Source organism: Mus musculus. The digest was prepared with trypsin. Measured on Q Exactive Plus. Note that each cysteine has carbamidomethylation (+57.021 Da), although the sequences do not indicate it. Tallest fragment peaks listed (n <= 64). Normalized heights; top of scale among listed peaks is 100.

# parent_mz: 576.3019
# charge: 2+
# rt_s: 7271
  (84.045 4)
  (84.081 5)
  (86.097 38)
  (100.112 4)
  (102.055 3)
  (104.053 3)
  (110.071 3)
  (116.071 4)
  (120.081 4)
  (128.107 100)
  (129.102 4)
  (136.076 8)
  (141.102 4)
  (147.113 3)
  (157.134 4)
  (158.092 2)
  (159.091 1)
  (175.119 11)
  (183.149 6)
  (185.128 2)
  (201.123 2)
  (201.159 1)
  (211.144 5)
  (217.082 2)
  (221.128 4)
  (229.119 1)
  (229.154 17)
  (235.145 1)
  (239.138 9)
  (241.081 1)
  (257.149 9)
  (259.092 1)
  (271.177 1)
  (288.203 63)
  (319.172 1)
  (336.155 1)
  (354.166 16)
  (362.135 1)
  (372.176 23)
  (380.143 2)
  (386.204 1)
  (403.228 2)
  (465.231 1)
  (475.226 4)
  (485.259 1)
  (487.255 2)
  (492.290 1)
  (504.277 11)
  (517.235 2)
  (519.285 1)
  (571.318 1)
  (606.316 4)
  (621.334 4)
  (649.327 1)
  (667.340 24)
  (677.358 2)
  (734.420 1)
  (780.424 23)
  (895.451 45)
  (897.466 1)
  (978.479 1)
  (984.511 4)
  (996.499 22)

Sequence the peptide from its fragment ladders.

Since the precursor at m/z 576.3019 has charge 2+, its neutral mass is 1150.589 Da.

y series, C-terminal end first, starting from the mass of water plus a proton (19.018):
y1 175.119: +156.101 = R
y2 288.203: +113.084 = L/I
y3 403.228: +115.025 = D
y4 504.277: +101.049 = T
y5 667.340: +163.063 = Y
y6 780.424: +113.084 = L/I
y7 895.451: +115.027 = D
y8 996.499: +101.048 = T
Beyond the last y ion, up to the whole peptide (MH+): 155.10 = L/I with the terminal +42.01

The b ions, taken from the N-terminus, build up from a proton (1.007):
b2 257.149: +256.142 = maybe K + Q; order not shown
b3 372.176: +115.027 = D
b4 485.259: +113.083 = L/I

With a calculated mass of 1150.587 Da, (ac)-ITDLYTDLR is the matched peptide. The ladders do not distinguish L from I.

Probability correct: 0.90
Marked peaks: 175.119 is y1 | 288.203 is y2 | 403.228 is y3 | 504.277 is y4 | 667.340 is y5 | 780.424 is y6 | 895.451 is y7 | 996.499 is y8 | 257.149 is b2 | 372.176 is b3 | 485.259 is b4 | 158.092 is y1-NH3 | 271.177 is y2-NH3 | 386.204 is y3-NH3 | 487.255 is y4-NH3 | 649.327 is y5-H2O | 978.479 is y8-H2O | 239.138 is b2-H2O | 354.166 is b3-H2O | 128.107 is a1 | 229.154 is a2 | 201.123 is internal DL-CO | 217.082 is internal TD | 229.119 is internal DL | 362.135 is internal YTD-H2O | 380.143 is internal YTD | 86.097 is imm(L/I) | 136.076 is imm(Y)